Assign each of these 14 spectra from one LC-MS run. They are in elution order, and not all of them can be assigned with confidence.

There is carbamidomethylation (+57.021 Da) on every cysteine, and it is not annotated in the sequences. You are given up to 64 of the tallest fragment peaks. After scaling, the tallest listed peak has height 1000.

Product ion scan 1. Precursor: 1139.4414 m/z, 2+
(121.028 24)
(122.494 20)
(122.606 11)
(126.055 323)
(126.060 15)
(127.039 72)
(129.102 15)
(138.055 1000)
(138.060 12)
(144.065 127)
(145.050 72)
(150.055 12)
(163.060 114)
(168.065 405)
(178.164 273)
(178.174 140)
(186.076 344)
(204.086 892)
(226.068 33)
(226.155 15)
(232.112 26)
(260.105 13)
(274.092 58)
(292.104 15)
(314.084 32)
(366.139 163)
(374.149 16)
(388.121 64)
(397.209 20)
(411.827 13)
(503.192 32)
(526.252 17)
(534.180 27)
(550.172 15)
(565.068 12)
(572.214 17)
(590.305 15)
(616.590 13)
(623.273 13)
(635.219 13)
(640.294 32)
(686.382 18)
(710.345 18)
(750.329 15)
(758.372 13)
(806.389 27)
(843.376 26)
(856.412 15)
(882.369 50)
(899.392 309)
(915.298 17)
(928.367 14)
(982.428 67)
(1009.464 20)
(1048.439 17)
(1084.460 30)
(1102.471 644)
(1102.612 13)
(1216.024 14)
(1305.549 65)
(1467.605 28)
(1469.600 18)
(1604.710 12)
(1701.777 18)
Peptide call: CVNESYK plus an N-glycan near 1378 Da; its composition is open (fairly high, 90%)
Peak annotations:
129.102: y1-H2O
138.055: HexNAc fragment oxonium
144.065: HexNAc fragment oxonium
168.065: HexNAc-2H2O oxonium
186.076: HexNAc-H2O oxonium
204.086: HexNAc oxonium
232.112: a2
260.105: b2
366.139: HexHexNAc oxonium
374.149: b3
397.209: y3
503.192: b4
526.252: y4
572.214: b5-H2O
623.273: y5-NH3
640.294: y5
899.392: Y0
1102.471: Y1
1305.549: Y2
1467.605: Y3

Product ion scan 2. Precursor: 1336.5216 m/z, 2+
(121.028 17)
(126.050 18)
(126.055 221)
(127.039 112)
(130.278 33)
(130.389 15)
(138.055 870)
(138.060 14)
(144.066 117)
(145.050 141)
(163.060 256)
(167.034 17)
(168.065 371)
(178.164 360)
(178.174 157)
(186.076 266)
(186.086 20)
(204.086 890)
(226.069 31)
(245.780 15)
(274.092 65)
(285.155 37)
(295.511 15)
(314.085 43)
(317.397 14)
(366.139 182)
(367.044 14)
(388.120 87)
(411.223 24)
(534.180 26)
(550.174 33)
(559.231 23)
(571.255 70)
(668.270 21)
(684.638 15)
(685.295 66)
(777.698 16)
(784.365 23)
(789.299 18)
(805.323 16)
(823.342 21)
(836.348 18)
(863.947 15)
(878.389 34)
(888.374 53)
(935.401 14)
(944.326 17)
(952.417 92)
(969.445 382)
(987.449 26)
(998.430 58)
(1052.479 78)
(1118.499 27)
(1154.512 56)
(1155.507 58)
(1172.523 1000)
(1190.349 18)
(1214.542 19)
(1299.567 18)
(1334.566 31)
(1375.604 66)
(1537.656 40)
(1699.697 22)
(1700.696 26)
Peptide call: NAVN[+1702.5813]CTYK (fairly high, 90%)
Share of listed intensity explained: 66%; Bonds covered: 5 of 7; Residues whose order the peaks leave open: N1-A2, T6-Y7
Peak annotations:
138.055: HexNAc fragment oxonium
144.066: HexNAc fragment oxonium
168.065: HexNAc-2H2O oxonium
186.076: HexNAc-H2O oxonium
186.086: b2
204.086: HexNAc oxonium
285.155: b3
366.139: HexHexNAc oxonium
411.223: y3
559.231: b5
571.255: y4
668.270: y5-NH3
685.295: y5
784.365: y6
805.323: b7-H2O
823.342: b7
969.445: Y0
1172.523: Y1
1375.604: Y2
1537.656: Y3
1699.697: Y4
1700.696: Y4 M+1

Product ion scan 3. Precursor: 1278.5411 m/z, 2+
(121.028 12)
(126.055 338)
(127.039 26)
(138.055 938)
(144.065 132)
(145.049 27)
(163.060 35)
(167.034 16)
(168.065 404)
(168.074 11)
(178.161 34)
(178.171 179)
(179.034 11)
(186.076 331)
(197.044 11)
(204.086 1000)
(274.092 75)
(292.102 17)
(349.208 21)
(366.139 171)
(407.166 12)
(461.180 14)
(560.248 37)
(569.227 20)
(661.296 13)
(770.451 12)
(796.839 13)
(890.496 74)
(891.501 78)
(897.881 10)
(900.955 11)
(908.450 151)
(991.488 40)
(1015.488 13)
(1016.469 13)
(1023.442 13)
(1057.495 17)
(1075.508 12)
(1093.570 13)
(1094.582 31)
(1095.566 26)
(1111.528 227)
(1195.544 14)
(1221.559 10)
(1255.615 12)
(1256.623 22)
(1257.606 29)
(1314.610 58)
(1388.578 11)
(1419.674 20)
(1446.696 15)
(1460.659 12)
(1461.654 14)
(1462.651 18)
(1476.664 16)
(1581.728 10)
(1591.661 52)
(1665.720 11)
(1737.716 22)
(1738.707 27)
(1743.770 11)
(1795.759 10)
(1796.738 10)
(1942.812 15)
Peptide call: SCVNVTTK, glycosylated (about 1648 Da of glycan, composition uncertain) (fairly high, 90%)
Peak annotations:
138.055: HexNAc fragment oxonium
144.065: HexNAc fragment oxonium
168.065: HexNAc-2H2O oxonium
186.076: HexNAc-H2O oxonium
204.086: HexNAc oxonium
349.208: y3
366.139: HexHexNAc oxonium
461.180: b4
560.248: b5
661.296: b6
908.450: Y0
1111.528: Y1
1257.606: Y1+Fuc
1314.610: Y2
1460.659: Y2+Fuc
1461.654: Y2+Fuc M+1
1462.651: Y2+Fuc M+2
1476.664: Y3

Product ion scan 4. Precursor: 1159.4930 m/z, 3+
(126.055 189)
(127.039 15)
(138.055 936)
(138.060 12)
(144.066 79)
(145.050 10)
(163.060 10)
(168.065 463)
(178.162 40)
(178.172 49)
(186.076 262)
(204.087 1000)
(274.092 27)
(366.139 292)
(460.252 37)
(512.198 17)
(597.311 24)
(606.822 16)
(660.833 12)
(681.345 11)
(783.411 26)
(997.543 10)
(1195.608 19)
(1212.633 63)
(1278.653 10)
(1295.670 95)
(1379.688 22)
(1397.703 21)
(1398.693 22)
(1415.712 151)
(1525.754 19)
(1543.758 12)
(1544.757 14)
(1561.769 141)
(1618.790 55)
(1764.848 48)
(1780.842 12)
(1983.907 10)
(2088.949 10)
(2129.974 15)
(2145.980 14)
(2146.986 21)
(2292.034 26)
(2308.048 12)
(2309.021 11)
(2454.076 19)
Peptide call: NTTISVHPSTR with an N-glycan of about 2264 Da, composition not settled (fairly high, 90%)
Peak annotations:
138.055: HexNAc fragment oxonium
144.066: HexNAc fragment oxonium
168.065: HexNAc-2H2O oxonium
186.076: HexNAc-H2O oxonium
204.087: HexNAc oxonium
366.139: HexHexNAc oxonium
460.252: y4
512.198: HexHexNAcFuc oxonium
597.311: y5
606.822: Y0++
783.411: y7
997.543: y9
1212.633: Y0
1415.712: Y1
1561.769: Y1+Fuc
1618.790: Y2
1764.848: Y2+Fuc
1780.842: Y3

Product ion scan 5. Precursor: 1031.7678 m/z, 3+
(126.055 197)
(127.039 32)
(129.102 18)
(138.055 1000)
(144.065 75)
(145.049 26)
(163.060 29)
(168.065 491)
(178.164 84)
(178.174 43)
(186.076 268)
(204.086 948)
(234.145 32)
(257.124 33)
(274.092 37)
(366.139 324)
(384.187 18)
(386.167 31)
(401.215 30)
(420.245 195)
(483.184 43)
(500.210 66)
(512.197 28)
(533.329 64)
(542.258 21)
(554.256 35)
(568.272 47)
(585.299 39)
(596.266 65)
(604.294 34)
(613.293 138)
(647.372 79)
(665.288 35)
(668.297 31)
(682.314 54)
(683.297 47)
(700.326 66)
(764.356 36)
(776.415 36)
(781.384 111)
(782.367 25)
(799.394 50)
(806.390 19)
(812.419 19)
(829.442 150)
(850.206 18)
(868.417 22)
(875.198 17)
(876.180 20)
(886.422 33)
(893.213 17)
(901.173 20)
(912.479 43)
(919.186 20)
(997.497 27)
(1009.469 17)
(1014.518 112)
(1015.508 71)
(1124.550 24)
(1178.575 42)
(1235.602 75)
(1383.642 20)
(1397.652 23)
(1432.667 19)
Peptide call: no reliable match

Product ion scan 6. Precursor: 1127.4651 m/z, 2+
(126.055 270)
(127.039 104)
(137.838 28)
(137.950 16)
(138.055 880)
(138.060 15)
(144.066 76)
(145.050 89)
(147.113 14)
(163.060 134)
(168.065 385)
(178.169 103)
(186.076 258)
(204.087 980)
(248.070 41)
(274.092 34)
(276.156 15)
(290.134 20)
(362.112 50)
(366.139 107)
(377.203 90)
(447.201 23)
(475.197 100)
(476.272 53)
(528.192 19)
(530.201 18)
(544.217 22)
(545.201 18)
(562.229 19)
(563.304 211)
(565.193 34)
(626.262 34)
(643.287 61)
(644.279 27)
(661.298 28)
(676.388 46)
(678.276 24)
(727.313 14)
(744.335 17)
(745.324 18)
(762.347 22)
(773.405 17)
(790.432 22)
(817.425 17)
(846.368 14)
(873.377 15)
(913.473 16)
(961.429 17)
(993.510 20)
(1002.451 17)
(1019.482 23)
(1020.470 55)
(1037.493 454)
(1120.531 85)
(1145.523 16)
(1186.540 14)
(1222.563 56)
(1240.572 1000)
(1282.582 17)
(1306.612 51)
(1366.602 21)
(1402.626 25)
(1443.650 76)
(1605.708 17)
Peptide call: SCN[+1216.4229]ISVTEK (fairly high, 90%)
Share of listed intensity explained: 78%; Bonds covered: 7 of 8; Residues whose order the peaks leave open: S1-C2
Peak annotations:
138.055: HexNAc fragment oxonium
144.066: HexNAc fragment oxonium
147.113: y1
168.065: HexNAc-2H2O oxonium
186.076: HexNAc-H2O oxonium
204.087: HexNAc oxonium
248.070: b2
276.156: y2
362.112: b3
366.139: HexHexNAc oxonium
377.203: y3
447.201: a4
475.197: b4
476.272: y4
528.192: Hex2HexNAc oxonium
544.217: b5-H2O
545.201: b5-NH3
562.229: b5
563.304: y5
643.287: b6-H2O
661.298: b6
676.388: y6
744.335: b7-H2O
745.324: b7-NH3
762.347: b7
773.405: y7-NH3
790.432: y7
873.377: b8-H2O
1037.493: Y0
1240.572: Y1
1443.650: Y2
1605.708: Y3

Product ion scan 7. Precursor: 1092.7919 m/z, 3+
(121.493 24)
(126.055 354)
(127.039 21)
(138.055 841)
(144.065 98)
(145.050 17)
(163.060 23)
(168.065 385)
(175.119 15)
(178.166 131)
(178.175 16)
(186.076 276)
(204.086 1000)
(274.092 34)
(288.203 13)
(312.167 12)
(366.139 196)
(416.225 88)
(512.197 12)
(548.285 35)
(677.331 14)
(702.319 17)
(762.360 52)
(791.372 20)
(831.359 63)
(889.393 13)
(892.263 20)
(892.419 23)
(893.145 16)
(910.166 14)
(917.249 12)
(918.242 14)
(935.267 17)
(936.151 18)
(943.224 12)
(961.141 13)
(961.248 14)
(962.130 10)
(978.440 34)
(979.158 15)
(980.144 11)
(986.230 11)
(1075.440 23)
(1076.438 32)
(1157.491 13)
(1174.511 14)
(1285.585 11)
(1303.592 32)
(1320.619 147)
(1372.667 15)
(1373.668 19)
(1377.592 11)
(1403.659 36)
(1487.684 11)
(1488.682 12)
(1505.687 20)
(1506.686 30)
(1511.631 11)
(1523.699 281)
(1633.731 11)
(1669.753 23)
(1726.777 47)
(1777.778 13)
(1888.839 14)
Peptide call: INNSTNEGMNVK carrying about 1956 Da of N-glycan of unsettled composition (fairly high, 90%)
Peak annotations:
138.055: HexNAc fragment oxonium
144.065: HexNAc fragment oxonium
168.065: HexNAc-2H2O oxonium
186.076: HexNAc-H2O oxonium
204.086: HexNAc oxonium
366.139: HexHexNAc oxonium
512.197: HexHexNAcFuc oxonium
548.285: y5
677.331: y6
762.360: Y1++
791.372: y7
892.419: y8
1075.440: b10
1157.491: b11-NH3
1174.511: b11
1320.619: Y0
1523.699: Y1
1669.753: Y1+Fuc
1726.777: Y2
1888.839: Y3

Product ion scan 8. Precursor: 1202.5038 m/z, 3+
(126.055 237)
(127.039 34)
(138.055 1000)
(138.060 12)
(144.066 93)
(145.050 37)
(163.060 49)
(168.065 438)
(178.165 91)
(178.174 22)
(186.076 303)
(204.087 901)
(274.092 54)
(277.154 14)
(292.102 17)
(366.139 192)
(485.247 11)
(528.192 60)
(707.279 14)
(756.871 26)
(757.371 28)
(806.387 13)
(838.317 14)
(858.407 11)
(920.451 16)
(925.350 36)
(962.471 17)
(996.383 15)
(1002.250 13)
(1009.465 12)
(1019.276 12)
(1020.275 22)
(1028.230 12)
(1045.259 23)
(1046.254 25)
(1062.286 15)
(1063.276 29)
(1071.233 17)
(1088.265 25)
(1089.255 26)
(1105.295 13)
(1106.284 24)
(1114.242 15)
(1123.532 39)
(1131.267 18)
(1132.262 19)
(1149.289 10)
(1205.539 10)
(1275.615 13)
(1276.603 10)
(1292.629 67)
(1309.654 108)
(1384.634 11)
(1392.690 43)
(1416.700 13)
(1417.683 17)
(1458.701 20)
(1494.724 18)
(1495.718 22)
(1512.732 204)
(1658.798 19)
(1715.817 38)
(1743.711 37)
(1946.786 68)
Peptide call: YLYLASNHSNK plus an N-glycan near 2296 Da; its composition is open (fairly high, 90%)
Peak annotations:
138.055: HexNAc fragment oxonium
144.066: HexNAc fragment oxonium
168.065: HexNAc-2H2O oxonium
186.076: HexNAc-H2O oxonium
204.087: HexNAc oxonium
277.154: b2
366.139: HexHexNAc oxonium
485.247: y4
528.192: Hex2HexNAc oxonium
756.871: Y1++
757.371: y7
858.407: Y2++
962.471: b8
1309.654: Y0
1512.732: Y1
1658.798: Y1+Fuc
1715.817: Y2

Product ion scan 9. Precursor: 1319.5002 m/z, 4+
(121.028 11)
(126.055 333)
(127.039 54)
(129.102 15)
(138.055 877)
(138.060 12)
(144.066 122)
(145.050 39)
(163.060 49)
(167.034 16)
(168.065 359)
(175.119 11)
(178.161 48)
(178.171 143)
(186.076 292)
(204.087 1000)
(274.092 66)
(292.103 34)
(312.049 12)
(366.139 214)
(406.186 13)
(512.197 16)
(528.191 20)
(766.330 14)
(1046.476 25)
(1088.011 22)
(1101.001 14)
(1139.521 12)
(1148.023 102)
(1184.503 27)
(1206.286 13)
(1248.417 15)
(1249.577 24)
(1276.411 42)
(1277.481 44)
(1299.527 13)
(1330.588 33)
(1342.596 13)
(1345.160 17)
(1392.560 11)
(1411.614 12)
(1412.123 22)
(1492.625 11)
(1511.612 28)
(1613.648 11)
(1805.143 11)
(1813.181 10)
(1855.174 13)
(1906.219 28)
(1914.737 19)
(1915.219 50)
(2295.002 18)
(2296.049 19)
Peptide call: no confident match

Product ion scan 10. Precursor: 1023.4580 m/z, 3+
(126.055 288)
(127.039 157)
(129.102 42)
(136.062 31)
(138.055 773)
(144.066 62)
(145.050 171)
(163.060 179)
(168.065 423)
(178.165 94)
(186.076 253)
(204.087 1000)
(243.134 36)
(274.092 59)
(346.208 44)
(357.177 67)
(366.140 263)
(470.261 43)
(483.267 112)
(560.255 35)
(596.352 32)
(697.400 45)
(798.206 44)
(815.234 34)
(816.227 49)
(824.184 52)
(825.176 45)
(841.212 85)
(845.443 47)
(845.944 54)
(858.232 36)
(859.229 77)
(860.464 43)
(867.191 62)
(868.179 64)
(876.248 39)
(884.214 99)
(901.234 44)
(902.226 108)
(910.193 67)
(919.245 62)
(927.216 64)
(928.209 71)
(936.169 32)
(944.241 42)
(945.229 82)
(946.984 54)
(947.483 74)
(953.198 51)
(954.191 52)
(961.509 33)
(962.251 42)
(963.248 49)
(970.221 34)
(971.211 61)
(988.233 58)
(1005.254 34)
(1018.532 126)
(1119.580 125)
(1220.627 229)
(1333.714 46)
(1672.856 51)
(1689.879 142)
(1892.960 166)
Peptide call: LENITTGTYTIHAQK plus an N-glycan near 1378 Da; its composition is open (fairly high, 90%)
Peak annotations:
129.102: y1-H2O
138.055: HexNAc fragment oxonium
144.066: HexNAc fragment oxonium
168.065: HexNAc-2H2O oxonium
186.076: HexNAc-H2O oxonium
204.087: HexNAc oxonium
243.134: b2
346.208: y3
357.177: b3
366.140: HexHexNAc oxonium
470.261: b4
483.267: y4
596.352: y5
697.400: y6
845.443: Y0++
845.944: Y0++ M+1
860.464: y7
946.984: Y1++
947.483: Y1++ M+1
961.509: y8
1018.532: y9
1119.580: y10
1220.627: y11
1333.714: y12
1689.879: Y0
1892.960: Y1

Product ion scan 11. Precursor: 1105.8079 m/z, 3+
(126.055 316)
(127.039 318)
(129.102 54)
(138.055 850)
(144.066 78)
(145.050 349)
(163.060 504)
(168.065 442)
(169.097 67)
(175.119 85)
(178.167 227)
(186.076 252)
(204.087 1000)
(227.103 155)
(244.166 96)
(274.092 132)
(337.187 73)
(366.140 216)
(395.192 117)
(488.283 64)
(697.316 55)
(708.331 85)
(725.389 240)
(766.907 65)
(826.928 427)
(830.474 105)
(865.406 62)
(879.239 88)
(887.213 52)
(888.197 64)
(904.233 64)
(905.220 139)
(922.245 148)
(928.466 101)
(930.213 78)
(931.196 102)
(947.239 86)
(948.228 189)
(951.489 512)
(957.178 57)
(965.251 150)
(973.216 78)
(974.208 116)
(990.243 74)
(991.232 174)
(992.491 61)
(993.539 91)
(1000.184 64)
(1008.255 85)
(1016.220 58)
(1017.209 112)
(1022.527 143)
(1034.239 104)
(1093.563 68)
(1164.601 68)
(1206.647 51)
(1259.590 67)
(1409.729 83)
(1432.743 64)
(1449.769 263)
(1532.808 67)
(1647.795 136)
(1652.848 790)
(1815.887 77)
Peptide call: KDVNYTQIVVDR, glycosylated (about 1865 Da of glycan, composition uncertain), taking the precursor as the M+1 isotope peak (fairly high, 90%)
Peak annotations:
138.055: HexNAc fragment oxonium
144.066: HexNAc fragment oxonium
168.065: HexNAc-2H2O oxonium
175.119: y1
186.076: HexNAc-H2O oxonium
204.087: HexNAc oxonium
227.103: b2-NH3
366.140: HexHexNAc oxonium
488.283: y4
725.389: Y0++
826.928: Y1++
830.474: y7
928.466: Y2++
993.539: y8
1206.647: y10
1449.769: Y0
1652.848: Y1

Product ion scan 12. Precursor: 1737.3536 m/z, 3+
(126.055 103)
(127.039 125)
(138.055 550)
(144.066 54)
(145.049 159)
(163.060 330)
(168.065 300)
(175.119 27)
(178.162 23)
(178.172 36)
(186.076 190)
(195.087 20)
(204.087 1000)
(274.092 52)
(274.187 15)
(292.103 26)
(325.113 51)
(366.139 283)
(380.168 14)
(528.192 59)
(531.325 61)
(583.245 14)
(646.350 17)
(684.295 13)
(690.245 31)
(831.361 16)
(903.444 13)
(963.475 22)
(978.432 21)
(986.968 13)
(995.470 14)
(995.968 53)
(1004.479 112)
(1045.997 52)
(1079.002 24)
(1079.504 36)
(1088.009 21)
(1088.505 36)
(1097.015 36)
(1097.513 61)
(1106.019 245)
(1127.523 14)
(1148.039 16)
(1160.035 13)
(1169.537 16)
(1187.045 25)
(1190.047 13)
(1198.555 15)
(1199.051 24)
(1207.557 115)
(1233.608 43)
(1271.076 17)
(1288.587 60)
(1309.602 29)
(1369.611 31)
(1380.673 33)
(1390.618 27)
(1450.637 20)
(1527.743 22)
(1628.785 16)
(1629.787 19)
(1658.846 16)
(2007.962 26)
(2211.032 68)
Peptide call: GHNATFFGNVNDSAVVR plus an N-glycan of composition HexNAc6Hex9Fuc1NeuAc2 (+3405.200 Da), site not determined (fairly high, 90%)
Peak annotations:
138.055: HexNAc fragment oxonium
144.066: HexNAc fragment oxonium
168.065: HexNAc-2H2O oxonium
175.119: y1
186.076: HexNAc-H2O oxonium
195.087: b2
204.087: HexNAc oxonium
274.092: NeuAc-H2O oxonium
274.187: y2
292.103: NeuAc oxonium
366.139: HexHexNAc oxonium
380.168: b4
528.192: Hex2HexNAc oxonium
531.325: y5
646.350: y6
1004.479: Y1++
1106.019: Y2++
1187.045: Y3++
2007.962: Y1
2211.032: Y2

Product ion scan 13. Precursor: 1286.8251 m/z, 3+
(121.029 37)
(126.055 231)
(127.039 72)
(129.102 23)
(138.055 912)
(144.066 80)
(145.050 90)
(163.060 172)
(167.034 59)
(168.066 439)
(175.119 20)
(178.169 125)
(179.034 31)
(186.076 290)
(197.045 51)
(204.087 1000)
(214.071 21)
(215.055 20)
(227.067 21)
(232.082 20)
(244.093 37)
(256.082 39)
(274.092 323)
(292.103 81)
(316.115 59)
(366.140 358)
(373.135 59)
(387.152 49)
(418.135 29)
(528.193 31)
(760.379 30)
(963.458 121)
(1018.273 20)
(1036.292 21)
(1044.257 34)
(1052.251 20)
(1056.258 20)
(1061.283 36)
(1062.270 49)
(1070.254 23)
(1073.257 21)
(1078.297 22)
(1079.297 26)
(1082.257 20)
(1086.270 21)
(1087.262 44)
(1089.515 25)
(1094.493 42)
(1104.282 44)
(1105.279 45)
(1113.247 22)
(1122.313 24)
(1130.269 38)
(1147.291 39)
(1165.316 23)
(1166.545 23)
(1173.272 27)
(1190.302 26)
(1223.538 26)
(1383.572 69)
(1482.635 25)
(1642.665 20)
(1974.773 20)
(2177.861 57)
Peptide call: DQEYCVCEMPCNLTR with an N-glycan of about 1882 Da, composition not settled, taking the precursor as the M+2 isotope peak (fairly high, 90%)
Peak annotations:
138.055: HexNAc fragment oxonium
144.066: HexNAc fragment oxonium
168.066: HexNAc-2H2O oxonium
175.119: y1
186.076: HexNAc-H2O oxonium
204.087: HexNAc oxonium
227.067: b2-NH3
244.093: b2
274.092: NeuAc-H2O oxonium
292.103: NeuAc oxonium
366.140: HexHexNAc oxonium
373.135: b3
528.193: Hex2HexNAc oxonium
760.379: y6
1974.773: Y0
2177.861: Y1

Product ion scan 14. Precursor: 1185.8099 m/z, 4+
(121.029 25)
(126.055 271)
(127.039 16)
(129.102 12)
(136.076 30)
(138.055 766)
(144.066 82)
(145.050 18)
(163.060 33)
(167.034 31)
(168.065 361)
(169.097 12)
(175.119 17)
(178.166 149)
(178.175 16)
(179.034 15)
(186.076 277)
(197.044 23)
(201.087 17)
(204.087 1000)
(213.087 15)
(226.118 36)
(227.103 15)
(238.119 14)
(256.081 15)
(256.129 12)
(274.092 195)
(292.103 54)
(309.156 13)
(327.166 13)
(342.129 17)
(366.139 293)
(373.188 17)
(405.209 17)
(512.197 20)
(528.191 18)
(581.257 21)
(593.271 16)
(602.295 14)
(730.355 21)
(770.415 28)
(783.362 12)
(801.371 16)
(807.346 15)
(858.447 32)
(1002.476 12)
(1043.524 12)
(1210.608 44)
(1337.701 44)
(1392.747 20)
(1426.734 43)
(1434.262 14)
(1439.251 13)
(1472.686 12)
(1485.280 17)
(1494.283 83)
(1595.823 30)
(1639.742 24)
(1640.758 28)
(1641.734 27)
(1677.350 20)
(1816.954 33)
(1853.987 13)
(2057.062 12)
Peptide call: unknown

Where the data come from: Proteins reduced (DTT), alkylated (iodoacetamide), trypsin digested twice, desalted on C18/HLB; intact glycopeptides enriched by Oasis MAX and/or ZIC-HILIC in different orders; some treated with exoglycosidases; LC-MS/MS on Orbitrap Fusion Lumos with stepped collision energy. The sample: organism: Mus musculus; material: brain; treatment: untreated; extract: C18 desalting, MAX then HILIC glycopeptide enrichment. Digestion enzyme: trypsin. Instrument: Orbitrap Fusion Lumos (fragmentation by HCD).